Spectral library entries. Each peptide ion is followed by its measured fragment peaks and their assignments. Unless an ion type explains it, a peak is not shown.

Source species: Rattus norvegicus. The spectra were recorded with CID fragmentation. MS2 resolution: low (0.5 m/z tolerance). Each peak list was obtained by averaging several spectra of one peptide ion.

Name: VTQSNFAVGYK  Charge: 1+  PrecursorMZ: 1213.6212
466.30 29 y4
502.20 15 a5
537.30 33 y5
684.30 30 y6
730.30 20 b7-H2O
748.40 15 b7
798.30 18 y7
829.40 24 b8-H2O
847.30 24 b8
885.40 34 y8
904.40 12 b9
1013.40 17 y9
1049.30 23 b10-H2O
1067.40 25 b10
1114.50 13 y10
1195.50 100 precursor-H2O
Match probability: 0.99

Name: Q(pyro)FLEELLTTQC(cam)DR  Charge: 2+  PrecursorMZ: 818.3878
450.20 29 y3
578.20 44 y4
579.30 12 y4 iso1
630.10 7 b5
632.80 8 y10++
679.40 58 y5
680.30 17 y5 iso1
743.20 37 b6
762.20 9 y6-H2O
780.40 84 y6
781.30 30 y6 iso1
809.40 100 precursor-H2O++
856.20 54 b7
857.20 27 b7 iso1
893.40 26 y7
894.40 13 y7 iso1
957.20 40 b8
1006.50 10 y8
1040.40 39 b9-H2O
1041.30 19 b9-H2O iso1
1346.40 8 b11
Match probability: 0.99

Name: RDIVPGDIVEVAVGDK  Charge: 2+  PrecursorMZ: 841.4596
319.30 20 y3
418.30 19 y4
456.30 16 a4
484.30 56 b4
485.40 15 b4 iso1
489.30 27 y5
548.00 25 b10++
588.40 28 y6
597.50 19 b11++
717.40 13 y7
753.40 100 b7
754.40 37 b7 iso1
832.40 37 precursor-H2O++
866.40 18 b8
929.50 49 y9
930.50 25 y9 iso1
965.50 21 b9
966.50 13 b9 iso1
1094.50 53 b10
1095.60 31 b10 iso1
1193.60 40 b11
1194.60 26 b11 iso1
1198.50 47 y12
1199.50 30 y12 iso1
1264.60 37 b12
1265.60 25 b12 iso1
1363.70 43 b13
1364.70 35 b13 iso1
1535.80 31 b15
1536.80 22 b15 iso1
Match probability: 0.99

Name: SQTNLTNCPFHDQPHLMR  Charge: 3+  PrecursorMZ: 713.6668
544.30 5 b5
628.30 5 b6-NH3
639.50 9 y10++
653.40 4 y5
690.70 14 y11++
748.10 15 y12++
781.40 4 y6
798.60 59 y13++
855.30 25 y14++
912.10 54 y15++
962.70 100 y16++
Match probability: 0.99

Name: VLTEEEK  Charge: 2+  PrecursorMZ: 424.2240
185.20 6 a2
213.20 7 b2
276.20 1 y2
415.20 100 precursor-H2O++
534.30 2 y4
635.30 48 y5
636.40 3 y5 iso1
748.40 2 y6
Match probability: 0.99